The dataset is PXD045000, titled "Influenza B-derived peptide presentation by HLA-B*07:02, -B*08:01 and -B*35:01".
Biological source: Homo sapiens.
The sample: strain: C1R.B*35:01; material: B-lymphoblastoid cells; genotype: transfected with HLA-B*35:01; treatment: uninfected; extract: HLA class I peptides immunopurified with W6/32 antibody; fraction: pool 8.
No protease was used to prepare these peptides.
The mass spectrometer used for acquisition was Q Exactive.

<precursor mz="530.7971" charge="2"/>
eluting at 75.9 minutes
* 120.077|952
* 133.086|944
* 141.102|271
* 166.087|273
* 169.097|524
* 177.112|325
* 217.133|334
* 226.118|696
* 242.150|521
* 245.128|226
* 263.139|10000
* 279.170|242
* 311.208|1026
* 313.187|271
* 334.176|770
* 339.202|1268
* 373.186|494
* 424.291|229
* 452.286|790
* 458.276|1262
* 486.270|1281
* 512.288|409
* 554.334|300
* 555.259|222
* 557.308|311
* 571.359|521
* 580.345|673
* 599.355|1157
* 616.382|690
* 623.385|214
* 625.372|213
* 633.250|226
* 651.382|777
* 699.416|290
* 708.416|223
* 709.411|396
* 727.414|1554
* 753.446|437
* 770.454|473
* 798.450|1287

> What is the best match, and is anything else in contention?
FPAGILQAPF, 99%

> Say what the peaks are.
ion	m/z
y1	166.09
y2	263.14
y3	334.18
b2	245.13
b4	373.19
b5	486.27
b6	599.36
b7	727.41
b8	798.45
a2	217.13
a5	458.28
a6	571.36
a7	699.42
a8	770.45
int. PA-CO	141.10
int. PA	169.10
int. PAG	226.12
int. LQ	242.15
int. LQA	313.19
int. PAGI	339.20
int. PAGIL	452.29
int. PAGILQ	580.35

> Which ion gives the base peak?
The ion y2 accounts for m/z 263.139: the last 2 residues (PF), charge 1+.

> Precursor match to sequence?
The mass error is +4.1 ppm, as the calculated m/z is 530.7949.